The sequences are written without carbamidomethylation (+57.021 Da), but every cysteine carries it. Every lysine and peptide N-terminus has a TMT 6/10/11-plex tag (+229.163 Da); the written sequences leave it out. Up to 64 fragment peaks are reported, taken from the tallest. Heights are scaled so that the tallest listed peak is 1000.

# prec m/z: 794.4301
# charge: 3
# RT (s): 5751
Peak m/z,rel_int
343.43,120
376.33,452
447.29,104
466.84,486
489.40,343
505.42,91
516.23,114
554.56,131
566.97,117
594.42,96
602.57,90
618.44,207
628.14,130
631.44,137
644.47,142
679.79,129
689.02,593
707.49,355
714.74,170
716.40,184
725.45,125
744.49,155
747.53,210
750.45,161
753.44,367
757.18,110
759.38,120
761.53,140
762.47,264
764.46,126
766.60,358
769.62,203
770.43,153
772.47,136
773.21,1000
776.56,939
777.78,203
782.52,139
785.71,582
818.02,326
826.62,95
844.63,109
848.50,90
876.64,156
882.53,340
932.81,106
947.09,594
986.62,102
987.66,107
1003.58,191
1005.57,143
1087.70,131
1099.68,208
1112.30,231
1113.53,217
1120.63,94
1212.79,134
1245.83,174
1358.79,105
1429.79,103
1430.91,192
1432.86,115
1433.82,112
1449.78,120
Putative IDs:
1. KVMDVTEDEEEEIK | 0.99
PTMs: only the fixed ones | Error: +1.4 ppm | Termini: one end was not made by the enzyme
Peak annotations: 947.09 is b12++; 689.02 is b8++; 466.84 is b4++; 376.33 is y1; 753.44 is b9++; 489.40 is y2; 882.53 is b11++; 818.02 is b10++; 747.53 is y4; 618.44 is y3; 1003.58 is b13++; 716.40 is y10-H2O++; 876.64 is y5; 744.49 is b9-H2O++; 1005.57 is y6; 631.44 is b7++; 725.45 is y10++; 1449.78 is y10; 566.97 is b6++; 1358.79 is b8-H2O; 1120.63 is y7; 848.50 is y12++

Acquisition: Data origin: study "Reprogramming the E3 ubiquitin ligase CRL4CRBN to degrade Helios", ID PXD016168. Sample from Homo sapiens. Conditions of this sample: run type: fraction series; strain: Jurkat; material: cells; health: T-cell acute lymphoblastic leukemia cell line; time: 4 hours; tmt channels: vehicle (DMSO) x3, ALV1 1 µM, ALV2 1 µM; fraction: 20. Enzymatic digestion was performed using trypsin. Acquisition details: instrument Orbitrap Fusion Lumos, fragmentation CID. Expect fragment mass errors of up to 0.5 m/z.